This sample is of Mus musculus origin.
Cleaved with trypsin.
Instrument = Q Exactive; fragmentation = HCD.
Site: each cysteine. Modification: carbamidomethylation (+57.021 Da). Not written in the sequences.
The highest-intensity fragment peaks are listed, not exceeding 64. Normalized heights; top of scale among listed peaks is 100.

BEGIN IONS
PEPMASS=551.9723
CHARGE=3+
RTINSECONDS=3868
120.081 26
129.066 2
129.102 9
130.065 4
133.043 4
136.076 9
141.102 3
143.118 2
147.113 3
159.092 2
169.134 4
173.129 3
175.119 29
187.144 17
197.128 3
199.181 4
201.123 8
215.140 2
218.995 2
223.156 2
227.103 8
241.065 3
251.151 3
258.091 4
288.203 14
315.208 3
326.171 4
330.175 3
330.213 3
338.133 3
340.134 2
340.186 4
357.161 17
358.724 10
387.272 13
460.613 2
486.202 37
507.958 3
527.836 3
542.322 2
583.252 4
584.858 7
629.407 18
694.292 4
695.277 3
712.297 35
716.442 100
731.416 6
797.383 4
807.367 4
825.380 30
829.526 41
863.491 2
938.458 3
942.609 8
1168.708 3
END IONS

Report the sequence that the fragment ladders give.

The precursor, m/z 551.9723 with charge state 3+, has neutral mass 1652.895 Da.

y series, reading in from the C-terminus, initial value water plus a proton (19.018):
y1 175.119: +156.101 = R
y2 288.203: +113.084 = L/I
y3 387.272: +99.069 = V
y? 629.407: +242.135 = tentatively E + L/I, or K + N, order unknown
y? 716.442: +87.035 = S
y? 829.526: +113.084 = L/I
y? 942.609: +113.083 = L/I
y? 1168.708: +226.099 = tentatively E + P, order unknown
Gap between the last y ion and the whole peptide (MH+): 485.19 = a stretch that the mass alone does not identify

The b ions, taken from the N-terminus, build up from a proton (1.007):
b2 258.091: +257.084 = tentatively C(+57.02) + P, or E + Q, order unknown
b3 357.161: +99.070 = V
b4 486.202: +129.041 = E
b5 583.252: +97.050 = P
b6 712.297: +129.045 = E
b7 825.380: +113.083 = L/I
b8 938.458: +113.078 = L/I

That gives [gap 257.084]VEPELLS[gap 242.135]VLR; these steps do not settle the rest. Each L may be isoleucine.

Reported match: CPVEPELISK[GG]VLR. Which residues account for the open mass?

257.084 Da is C[Carbamidomethyl]P, whose residues add up to 257.083.
242.135 Da is K[GG], whose residues add up to 242.138.
Whole peptide: calculated 1652.892 Da, measured 1652.895.

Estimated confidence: confident
Annotation:
mz,ion
175.119,y1
288.203,y2
387.272,y3
629.407,y4
315.208,y4^2
716.442,y5
358.724,y5^2
829.526,y6
942.609,y7
1168.708,y9
584.858,y9^2
258.091,b2
357.161,b3
486.202,b4
583.252,b5
712.297,b6
825.380,b7
938.458,b8
694.292,b6-H2O
807.367,b7-H2O
133.043,a1
797.383,a7
169.134,internal-PV-CO
173.129,internal-IS-CO
197.128,internal-PV
201.123,internal-IS
227.103,internal-EP
326.171,internal-PVE
330.175,internal-SK[GG]
340.186,internal-PEL